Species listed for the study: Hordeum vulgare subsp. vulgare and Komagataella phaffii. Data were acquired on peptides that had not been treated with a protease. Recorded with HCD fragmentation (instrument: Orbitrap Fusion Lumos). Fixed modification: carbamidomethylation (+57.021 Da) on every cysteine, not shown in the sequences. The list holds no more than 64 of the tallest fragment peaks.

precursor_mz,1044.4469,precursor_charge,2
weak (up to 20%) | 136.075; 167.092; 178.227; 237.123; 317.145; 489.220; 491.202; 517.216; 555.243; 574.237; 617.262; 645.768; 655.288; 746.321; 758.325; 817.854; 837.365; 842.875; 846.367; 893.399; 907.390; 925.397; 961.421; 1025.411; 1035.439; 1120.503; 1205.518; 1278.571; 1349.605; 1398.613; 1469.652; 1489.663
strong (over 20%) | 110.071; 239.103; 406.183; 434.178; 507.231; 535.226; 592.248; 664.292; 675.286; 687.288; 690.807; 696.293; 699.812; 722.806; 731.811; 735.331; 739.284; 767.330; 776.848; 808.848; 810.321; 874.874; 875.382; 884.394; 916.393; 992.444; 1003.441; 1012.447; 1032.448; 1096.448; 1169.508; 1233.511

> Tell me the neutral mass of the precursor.
2086.879 Da; that is (m/z − 1.00728) times 2.

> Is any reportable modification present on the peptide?
Yes, namely cyclisation to pyroglutamate on the N-terminus and oxidation on M7.

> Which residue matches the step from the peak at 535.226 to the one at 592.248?
The gap comes to 57.022. The residue that fits is glycine (G), residue mass 57.021.

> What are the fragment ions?
H immonium 110.071
Y immonium 136.075
y2 239.103
TGGT internal 317.145
a4 406.183
b4 434.178
a5 507.231
b5-H2O 517.216
b5 535.226
y6 555.243
b6-H2O 574.237
b6 592.248
b13++ 617.262
b14++ 645.768
b7-CH4SO 675.286
b15-H2O++ 687.288
b15++ 696.293
b16-H2O++ 722.806
b16++ 731.811
b7 739.284
b8-CH4SO 746.321
b17-H2O++ 758.325
b17++ 767.330
b18-H2O++ 808.848
b8 810.321
b18++ 817.854
b19++ 846.367
b20++ 874.874
b20++ M+1 875.382
b21-H2O++ 916.393
b21++ 925.397
y11 992.444
prec-CH4SO++ 1012.447
b11 1025.411
b12-CH4SO 1032.448
prec-H2O++ 1035.439
b12 1096.448
y13 1120.503
b13-CH4SO 1169.508
a13 1205.518
b13 1233.511
y15 1278.571
y16 1349.605
b16-CH4SO 1398.613
b17-CH4SO 1469.652
y18-CH4SO 1489.663

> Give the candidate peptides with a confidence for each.
[Gln->pyro-Glu]-QQGHTGM[Oxidation]AGTGAHGTAATGGTYG, 99%